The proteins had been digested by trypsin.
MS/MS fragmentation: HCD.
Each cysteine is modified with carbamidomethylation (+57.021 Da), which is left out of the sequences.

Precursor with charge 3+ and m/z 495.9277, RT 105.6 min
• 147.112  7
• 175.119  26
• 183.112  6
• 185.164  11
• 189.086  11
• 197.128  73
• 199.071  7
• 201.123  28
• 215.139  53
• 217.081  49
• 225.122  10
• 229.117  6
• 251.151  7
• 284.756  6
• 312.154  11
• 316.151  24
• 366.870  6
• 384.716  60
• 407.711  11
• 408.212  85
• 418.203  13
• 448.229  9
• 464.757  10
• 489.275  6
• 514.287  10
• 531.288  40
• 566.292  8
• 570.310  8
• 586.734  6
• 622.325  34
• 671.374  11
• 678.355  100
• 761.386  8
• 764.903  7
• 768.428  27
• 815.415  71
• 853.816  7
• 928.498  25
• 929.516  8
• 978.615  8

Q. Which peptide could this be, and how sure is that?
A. EISEVIHFINER
Chance of being right: 0.99
Other possibilities: n/a

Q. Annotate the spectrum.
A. 175.119 (y1); 183.112 (int IS-18); 189.086 (int SE-28); 199.071 (int SE-18); 201.123 (int IS); 215.139 (a2); 217.081 (int SE); 225.122 (b2-18); 229.117 (int EV); 251.151 (int IH); 312.154 (b3-18); 316.151 (int SEV); 408.212 (y6^2+); 418.203 (y3); 464.757 (y7^2+); 514.287 (y8^2+); 531.288 (y4); 622.325 (y10^2+); 678.355 (y5); 815.415 (y6); 928.498 (y7)

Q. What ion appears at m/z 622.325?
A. The signal at m/z 622.325 corresponds to y10^2+, namely the last 10 residues (SEVIHFINER), charge 2+.

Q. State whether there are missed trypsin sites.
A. There are none.

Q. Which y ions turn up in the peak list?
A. y1, y3, y4, y5, y6, y7, y8 and y10.

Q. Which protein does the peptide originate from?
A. Aldehyde dehydrogenase (B9G79_07840, A0A1Z3N7R7, Bdellovibrio bacteriovorus), residues 353 to 364.